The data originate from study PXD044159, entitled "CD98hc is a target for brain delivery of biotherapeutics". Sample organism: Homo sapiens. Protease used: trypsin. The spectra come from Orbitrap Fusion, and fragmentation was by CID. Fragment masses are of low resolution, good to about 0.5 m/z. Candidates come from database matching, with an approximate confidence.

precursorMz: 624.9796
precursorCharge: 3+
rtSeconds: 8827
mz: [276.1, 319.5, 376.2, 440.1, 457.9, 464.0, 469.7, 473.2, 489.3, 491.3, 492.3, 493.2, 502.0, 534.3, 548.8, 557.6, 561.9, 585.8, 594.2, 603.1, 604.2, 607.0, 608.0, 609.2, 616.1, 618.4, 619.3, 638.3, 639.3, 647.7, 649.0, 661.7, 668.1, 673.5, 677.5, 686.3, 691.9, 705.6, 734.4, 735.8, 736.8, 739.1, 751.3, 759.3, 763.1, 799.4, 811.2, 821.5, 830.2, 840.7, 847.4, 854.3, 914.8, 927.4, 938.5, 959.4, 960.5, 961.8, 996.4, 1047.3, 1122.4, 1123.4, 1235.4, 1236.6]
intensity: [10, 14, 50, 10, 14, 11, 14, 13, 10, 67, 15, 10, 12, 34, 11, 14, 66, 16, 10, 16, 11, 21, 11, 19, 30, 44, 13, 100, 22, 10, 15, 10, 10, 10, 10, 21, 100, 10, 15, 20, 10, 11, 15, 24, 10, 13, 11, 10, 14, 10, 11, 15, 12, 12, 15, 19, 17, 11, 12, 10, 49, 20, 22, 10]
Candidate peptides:
* M(+15.99)GAPESGLAEYLFDK(+229.16), high, 98%
Modified residues: oxidation on M1 and a TMT 6/10/11-plex tag on K15
Calculated monoisotopic mass: 1871.9178 Da
Mass error: -0.4 ppm
Matched intensity: 56%
Cleavages seen: 8 of 14
Source protein: Ferritin heavy chain (FTH1, P02794)
Precursor neutral mass: 1871.917 Da
Order not fixed by the main ion series: M1-A3, P4-E5, S6-L8, A9-E10
Explained peaks: 276.1 [b3] | 376.2 [y1] | 457.9 [y5 2+] | 491.3 [y2] | 492.3 [y2 13C] | 561.9 [b11 2+] | 609.2 [b12-H2O 2+] | 618.4 [b12 2+] | 638.3 [y3] | 639.3 [y3 13C] | 686.3 [y10 2+] | 691.9 [b13 2+] | 734.4 [y4-NH3] | 751.3 [y11 2+ or y4] | 759.3 [b8] | 799.4 [y12 2+] | 959.4 [b10] | 1122.4 [b11] | 1123.4 [b11 13C] | 1235.4 [b12] | 1236.6 [b12 13C]